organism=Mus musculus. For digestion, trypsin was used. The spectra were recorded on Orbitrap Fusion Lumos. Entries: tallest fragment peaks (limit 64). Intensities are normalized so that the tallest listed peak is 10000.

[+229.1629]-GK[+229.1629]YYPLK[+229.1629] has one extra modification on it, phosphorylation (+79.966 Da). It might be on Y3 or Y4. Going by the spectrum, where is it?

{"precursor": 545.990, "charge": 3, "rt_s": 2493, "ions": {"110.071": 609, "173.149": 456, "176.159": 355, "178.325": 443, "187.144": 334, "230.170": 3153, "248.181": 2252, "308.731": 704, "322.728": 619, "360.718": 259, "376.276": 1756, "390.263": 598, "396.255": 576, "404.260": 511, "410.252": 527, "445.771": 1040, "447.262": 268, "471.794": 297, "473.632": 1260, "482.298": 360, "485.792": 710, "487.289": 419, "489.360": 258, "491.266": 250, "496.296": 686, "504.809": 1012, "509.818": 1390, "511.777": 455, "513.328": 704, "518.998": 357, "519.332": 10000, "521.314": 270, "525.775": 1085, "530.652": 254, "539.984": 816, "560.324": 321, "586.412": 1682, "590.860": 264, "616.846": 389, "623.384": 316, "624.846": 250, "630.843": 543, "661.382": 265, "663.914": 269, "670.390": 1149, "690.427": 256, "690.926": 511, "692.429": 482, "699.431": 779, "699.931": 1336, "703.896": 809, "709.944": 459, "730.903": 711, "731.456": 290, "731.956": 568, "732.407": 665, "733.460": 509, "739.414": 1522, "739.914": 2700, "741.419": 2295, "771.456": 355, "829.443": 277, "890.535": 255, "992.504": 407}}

Judged by b_3^2 at 404.260 and y_4 at 829.443, the fit is to Y4 and not to Y3. Answer: Y4 ([+229.1629]-GK[+229.1629]YY[+79.9663]PLK[+229.1629]).

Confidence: 0.98
Peak labels: whole tag at 230.170, b_2^2 at 322.728, y_1 at 376.276, b_3^2 at 404.260, y_2 at 489.360, precursor-H3PO4^3 at 513.328, b_4^2 at 525.775, precursor-H2O^3 at 539.984, y_3 at 586.412, b_6^2 at 630.843, y_4 at 829.443, y_5 at 992.504